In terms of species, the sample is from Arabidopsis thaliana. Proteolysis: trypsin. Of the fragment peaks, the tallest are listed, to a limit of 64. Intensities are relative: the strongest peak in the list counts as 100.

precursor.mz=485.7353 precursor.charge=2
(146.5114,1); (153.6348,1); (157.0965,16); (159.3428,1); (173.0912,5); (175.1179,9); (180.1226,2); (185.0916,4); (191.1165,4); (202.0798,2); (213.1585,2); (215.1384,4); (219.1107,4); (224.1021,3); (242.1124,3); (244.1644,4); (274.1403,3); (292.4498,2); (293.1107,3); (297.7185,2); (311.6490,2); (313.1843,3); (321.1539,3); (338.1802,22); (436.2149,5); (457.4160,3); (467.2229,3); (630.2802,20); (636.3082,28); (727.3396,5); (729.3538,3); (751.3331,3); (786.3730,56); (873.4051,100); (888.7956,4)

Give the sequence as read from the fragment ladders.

Precursor: m/z 485.7353; charge: 2+; neutral mass: 969.456 Da.

Stepping through the y ions from the C-terminus, beginning from water plus a proton (19.018):
y1 175.1179: +156.1001 = R
y2 338.1802: +163.0623 = Y
y3 467.2229: +129.0427 = E
y4 630.2802: +163.0573 = Y
y5 729.3538: +99.0736 = V
y6 786.3730: +57.0192 = G
y7 873.4051: +87.0321 = S
Remaining mass between the last y ion and MH+: 97.06 = P

Beginning at a proton (1.007), read the b ions from the N-terminus:
b2 185.0916: +184.0843 = a gap, perhaps P + S
b3 242.1124: +57.0208 = G

PSGVYEYR matches; calculated mass 969.456 Da.

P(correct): 0.99
What each peak is:
- a2, 157.0965
- y1, 175.1179
- b2, 185.0916
- b3-18, 224.1021
- b3, 242.1124
- int YE, 293.1107
- y2-17, 321.1539
- y2, 338.1802
- y3, 467.2229
- y4, 630.2802
- y5, 729.3538
- y6, 786.3730
- y7, 873.4051